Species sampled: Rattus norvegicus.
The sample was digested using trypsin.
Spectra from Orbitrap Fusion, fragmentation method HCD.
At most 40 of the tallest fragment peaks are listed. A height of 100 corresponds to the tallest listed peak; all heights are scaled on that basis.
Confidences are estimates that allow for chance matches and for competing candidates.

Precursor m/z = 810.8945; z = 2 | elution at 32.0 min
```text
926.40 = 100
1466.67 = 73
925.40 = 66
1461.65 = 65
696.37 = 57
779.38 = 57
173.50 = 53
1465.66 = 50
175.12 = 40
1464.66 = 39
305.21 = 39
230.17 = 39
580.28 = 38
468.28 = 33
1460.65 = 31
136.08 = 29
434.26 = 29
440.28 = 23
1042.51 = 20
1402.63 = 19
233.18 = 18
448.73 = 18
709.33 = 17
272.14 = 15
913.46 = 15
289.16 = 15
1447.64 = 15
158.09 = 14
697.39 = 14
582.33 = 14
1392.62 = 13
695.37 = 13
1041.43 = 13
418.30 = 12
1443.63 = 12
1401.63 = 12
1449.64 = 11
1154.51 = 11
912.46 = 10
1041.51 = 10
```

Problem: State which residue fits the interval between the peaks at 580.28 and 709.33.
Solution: The two peaks differ by 129.05; this matches glutamate (E), residue mass 129.04.

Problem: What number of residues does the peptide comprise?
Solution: 10 amino acid residues.

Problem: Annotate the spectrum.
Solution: 175.12 y1 +R | 289.16 y2 +N | 580.28 y4 +YQ | 709.33 y5 +E | 925.40 y7 +SE | 468.28 b1 +[TMTpro]-Y | 912.46 b5 | 1041.51 b6 +E | 158.09 y1-NH3 | 272.14 y2-NH3 | 440.28 a1 | 136.08 imm Y | 305.21 tag ion

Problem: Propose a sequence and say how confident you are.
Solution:
#1 [TMTpro]-YLDSEEYQNR (0.99)

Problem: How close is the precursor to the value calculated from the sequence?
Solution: -0.5 ppm, based on a calculated m/z of 810.8949.

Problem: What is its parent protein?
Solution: Small ribosomal subunit protein mS40 (Mrps18b, F6Q5K7), residues 59 to 68.

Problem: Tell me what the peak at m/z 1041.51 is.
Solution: m/z: 1041.51 | Ion: b6 | Description: the first 6 residues (YLDSEE), charge 1+

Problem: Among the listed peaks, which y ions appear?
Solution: y1, y2, y4, y5 and y7.